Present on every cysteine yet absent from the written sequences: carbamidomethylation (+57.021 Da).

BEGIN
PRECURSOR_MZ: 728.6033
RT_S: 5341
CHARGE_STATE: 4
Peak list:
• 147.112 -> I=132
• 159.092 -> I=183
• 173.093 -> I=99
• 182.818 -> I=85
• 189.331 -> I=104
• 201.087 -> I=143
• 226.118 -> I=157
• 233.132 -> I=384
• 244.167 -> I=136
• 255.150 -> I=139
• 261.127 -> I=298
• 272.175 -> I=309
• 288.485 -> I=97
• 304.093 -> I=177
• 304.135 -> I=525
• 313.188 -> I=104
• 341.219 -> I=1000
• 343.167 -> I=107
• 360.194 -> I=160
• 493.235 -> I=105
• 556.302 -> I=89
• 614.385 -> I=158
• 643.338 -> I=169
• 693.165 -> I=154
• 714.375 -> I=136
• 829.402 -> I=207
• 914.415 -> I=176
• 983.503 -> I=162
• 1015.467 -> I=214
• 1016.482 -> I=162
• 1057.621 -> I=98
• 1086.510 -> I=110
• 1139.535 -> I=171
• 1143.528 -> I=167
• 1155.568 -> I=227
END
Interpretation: [Acetyl]-SAEREVAEAATVVAAAEAGAGEDASSQPPK
Estimated confidence: 90%
Calculated monoisotopic mass: 2910.3843 Da
Precursor error: -0.1 ppm
Cleavages seen: 13 of 29
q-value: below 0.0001
From protein: Synaptic vesicle membrane protein VAT-1 homolog (VAT1, F1MUP9)
Protein positions: 2-31
Protein's organism: Bos taurus
Measured neutral mass: 2910.384 Da
Order not shown by the fragments: S1-A2, E3-E8, A10-A18, G21-E22, S26-Q27
Ions assigned:
147.11	y1
244.17	y2
341.22	y3
556.30	y5
643.34	y6
714.38	y7
829.40	y8
1015.47	y10
1086.51	y11
1143.53	y12
201.09	b2
914.42	b8
493.24	b9^2+
1139.54	b11-H2O
173.09	a2
226.12	int(QP)
313.19	int(VAAA)

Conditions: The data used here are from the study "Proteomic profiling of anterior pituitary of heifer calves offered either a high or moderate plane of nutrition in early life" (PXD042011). The sample originates from Bos taurus. Experimental condition: material: anterior pituitary; time: 21 weeks of age. Proteolysis: trypsin. Mass spectrometer Q Exactive HF, fragmentation HCD.